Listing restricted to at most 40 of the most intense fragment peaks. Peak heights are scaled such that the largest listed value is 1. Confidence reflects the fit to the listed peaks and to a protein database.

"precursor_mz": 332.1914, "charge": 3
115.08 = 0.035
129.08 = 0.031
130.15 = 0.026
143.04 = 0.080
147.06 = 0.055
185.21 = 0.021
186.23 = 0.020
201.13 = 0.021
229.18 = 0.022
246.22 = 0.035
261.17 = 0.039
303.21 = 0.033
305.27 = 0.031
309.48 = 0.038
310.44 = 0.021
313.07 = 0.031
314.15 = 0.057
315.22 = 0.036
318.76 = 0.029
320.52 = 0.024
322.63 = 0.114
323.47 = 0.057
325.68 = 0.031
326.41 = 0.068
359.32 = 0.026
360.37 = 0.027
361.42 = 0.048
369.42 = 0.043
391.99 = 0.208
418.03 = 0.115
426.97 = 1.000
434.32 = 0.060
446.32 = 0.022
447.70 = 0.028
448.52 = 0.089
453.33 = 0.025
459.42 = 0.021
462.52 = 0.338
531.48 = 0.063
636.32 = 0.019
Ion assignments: y1 (147.06), y2 (246.22), y3 (359.32), y4 (446.32), y5^2 (305.27), y7^2 (426.97), y8^2 (462.52), b2 (143.04), b6 (636.32), b6^2 (318.76), a2 (115.08), y7-18^2 or y7-17^2 (418.03)
Matches: {"AADKYSIVK": "99%"}
Elemental formula: C45H75N11O14
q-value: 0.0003

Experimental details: Organisms in this study: Bathymodiolus thermophilus and Bathymodiolus azoricus. The sample: material: gill tissue. Enzyme: trypsin. Expect fragment mass errors of up to 0.5 m/z.